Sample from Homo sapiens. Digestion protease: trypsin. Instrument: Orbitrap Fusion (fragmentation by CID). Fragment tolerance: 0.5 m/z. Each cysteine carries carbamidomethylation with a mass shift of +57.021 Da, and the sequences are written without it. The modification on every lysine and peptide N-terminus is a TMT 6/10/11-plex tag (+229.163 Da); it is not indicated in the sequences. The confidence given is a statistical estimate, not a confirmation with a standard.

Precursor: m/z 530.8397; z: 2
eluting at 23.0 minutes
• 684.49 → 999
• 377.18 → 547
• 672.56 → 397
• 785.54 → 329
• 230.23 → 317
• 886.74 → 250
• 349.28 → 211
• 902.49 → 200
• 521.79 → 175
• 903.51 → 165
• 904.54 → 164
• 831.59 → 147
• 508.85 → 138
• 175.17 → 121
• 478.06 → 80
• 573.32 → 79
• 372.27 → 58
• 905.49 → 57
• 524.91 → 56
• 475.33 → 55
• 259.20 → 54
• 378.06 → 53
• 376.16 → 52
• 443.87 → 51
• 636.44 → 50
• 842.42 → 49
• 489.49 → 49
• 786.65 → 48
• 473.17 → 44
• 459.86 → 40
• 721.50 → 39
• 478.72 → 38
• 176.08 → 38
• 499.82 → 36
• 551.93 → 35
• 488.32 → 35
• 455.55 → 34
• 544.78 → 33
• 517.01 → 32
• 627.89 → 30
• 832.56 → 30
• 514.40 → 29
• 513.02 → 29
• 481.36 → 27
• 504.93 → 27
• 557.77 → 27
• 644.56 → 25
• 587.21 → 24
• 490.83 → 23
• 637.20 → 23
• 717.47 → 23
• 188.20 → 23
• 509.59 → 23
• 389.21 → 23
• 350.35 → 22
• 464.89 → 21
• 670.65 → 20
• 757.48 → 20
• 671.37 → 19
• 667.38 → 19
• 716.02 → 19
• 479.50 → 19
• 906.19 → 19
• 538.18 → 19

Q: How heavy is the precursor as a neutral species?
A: 1059.665 Da, calculated as (m/z − 1.00728) × 2.

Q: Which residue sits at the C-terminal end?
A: R (arginine).

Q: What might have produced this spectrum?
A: FPVVITR
Match probability: 0.99

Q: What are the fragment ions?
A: {"y1+": 175.17, "y2-NH3+": 259.20, "a1+": 349.28, "y3-NH3+": 372.27, "b1+": 377.18, "b1+ M+1": 378.06, "y3+": 389.21, "y4+": 488.32, "prec-H2O++": 521.79, "b3+": 573.32, "b4+": 672.56, "y6+": 684.49, "b5+": 785.54, "b5+ M+1": 786.65, "b6+": 886.74}

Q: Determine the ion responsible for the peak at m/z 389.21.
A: The peak at m/z 389.21 is assigned to y3+, which represents the last 3 residues (ITR), charge 1+.

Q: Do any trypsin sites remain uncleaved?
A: None present.